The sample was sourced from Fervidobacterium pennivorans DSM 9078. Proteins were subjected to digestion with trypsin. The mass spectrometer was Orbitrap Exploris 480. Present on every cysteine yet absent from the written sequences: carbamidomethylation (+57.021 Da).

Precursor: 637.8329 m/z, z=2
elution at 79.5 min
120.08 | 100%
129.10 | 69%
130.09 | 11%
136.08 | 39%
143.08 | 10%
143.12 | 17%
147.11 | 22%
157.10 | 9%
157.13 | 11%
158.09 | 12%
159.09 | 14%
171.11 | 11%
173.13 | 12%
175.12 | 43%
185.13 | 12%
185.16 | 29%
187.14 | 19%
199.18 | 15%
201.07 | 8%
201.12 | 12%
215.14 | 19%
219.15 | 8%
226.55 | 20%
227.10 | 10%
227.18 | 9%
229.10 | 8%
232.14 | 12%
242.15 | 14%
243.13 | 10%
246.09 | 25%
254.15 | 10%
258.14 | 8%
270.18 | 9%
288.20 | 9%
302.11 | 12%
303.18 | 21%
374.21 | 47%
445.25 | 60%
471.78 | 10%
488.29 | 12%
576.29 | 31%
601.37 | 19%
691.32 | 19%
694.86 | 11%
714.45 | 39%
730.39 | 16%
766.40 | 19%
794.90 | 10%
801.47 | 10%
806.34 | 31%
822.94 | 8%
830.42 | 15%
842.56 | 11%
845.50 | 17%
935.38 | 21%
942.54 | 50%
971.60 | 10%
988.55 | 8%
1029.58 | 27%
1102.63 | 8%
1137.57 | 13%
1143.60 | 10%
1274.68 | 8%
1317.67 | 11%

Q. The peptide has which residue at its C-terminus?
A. Arginine (R)

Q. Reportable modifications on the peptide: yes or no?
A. None.

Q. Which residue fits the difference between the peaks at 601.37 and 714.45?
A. The match is leucine or isoleucine (L/I): gap 113.08, residue mass 113.08.

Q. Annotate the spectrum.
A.
y1-NH3: 158.09
y1: 175.12
b2: 246.09
y2: 288.20
y8++: 471.78
y4: 488.29
y5: 601.37
y6: 714.45
y8: 942.54
y9: 1029.58

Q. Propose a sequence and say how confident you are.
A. MNSPMLLEALR
Certainty: 99%

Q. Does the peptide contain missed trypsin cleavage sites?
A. No.

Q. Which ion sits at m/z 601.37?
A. The peak at m/z 601.37 comes from y5, that is, the last 5 residues (LEALR), charge 1+.

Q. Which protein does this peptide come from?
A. Transcription termination/antitermination protein NusA (nusA, H9UC04), residues 1 to 11.

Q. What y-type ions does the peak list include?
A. y1, y2, y4, y5, y6, y8 and y9.